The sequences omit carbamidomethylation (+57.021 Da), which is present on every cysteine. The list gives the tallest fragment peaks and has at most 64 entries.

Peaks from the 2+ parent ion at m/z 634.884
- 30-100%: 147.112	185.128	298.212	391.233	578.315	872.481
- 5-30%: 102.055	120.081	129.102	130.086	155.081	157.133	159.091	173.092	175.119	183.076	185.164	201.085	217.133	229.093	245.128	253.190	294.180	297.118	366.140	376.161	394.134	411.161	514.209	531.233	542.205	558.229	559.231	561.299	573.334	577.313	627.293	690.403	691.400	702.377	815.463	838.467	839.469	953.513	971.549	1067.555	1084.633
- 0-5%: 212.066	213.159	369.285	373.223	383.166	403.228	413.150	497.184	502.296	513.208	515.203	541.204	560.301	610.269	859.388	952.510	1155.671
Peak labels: 175.119 y1 | 403.228 y3 | 502.296 y4 | 573.334 y5 | 702.377 y6 | 815.463 y7 | 872.481 y8 | 971.549 y9 | 1084.633 y10 | 1155.671 y11 | 185.128 b2 | 298.212 b3 | 157.133 a2 | 102.055 E immonium
Hits:
- IALVGLEAVIDR | 0.99
Mods: none
Monoisotopic mass: 1267.7500 Da
Matched intensity: 29%
Bonds covered: 10 of 11
Organism: Marchantia polymorpha
Stretches of unproven order: I10-D11

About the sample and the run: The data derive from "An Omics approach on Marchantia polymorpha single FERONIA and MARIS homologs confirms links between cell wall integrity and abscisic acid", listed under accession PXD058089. Organism(s): Marchantia polymorpha. Digestion enzyme: trypsin. For these measurements the instrument was Q Exactive Plus and fragmentation was done by HCD.